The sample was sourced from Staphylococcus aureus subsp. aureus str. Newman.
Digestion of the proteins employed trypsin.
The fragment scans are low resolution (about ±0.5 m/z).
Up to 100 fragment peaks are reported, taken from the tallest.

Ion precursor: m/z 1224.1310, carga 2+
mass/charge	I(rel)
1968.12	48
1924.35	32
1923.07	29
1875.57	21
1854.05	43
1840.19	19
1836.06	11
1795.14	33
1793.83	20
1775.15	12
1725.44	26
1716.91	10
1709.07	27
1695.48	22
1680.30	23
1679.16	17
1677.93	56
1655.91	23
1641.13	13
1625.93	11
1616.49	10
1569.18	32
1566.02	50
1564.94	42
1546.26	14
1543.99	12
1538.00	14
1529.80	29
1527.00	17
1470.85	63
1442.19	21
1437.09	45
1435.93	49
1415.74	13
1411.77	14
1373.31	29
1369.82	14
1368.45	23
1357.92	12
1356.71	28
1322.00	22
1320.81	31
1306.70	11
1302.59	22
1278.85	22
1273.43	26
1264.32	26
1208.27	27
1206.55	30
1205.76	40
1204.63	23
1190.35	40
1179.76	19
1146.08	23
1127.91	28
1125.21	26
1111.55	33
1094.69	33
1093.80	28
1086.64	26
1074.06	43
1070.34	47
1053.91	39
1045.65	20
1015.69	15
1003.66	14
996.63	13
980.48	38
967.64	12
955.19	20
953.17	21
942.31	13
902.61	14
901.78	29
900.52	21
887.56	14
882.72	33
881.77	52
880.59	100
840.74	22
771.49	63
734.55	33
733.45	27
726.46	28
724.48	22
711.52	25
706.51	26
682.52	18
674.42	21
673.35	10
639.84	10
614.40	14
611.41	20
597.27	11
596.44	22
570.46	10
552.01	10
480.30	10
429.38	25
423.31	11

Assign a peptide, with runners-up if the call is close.
  LIDALEDLEDVQNVFHNVDLK[+8.0142] [confident]

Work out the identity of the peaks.
ion	m/z
y5	596.44
y5 M+1	597.27
y10^2	611.41
y6	733.45
y7	880.59
y7 M+1	881.77
y18^2	1053.91
y9	1093.80
y11	1320.81
y11 M+1	1322.00
y12	1435.93
y12 M+1	1437.09
y13	1564.94
y13 M+1	1566.02
y14	1677.93

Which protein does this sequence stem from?
Probable transcriptional regulatory protein NWMN_0638 (NWMN_0638, A6QEX8), residues 218 to 238.

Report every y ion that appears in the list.
y5, y6, y7, y9, y10, y11, y12, y13, y14 and y18.

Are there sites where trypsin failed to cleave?
Zero.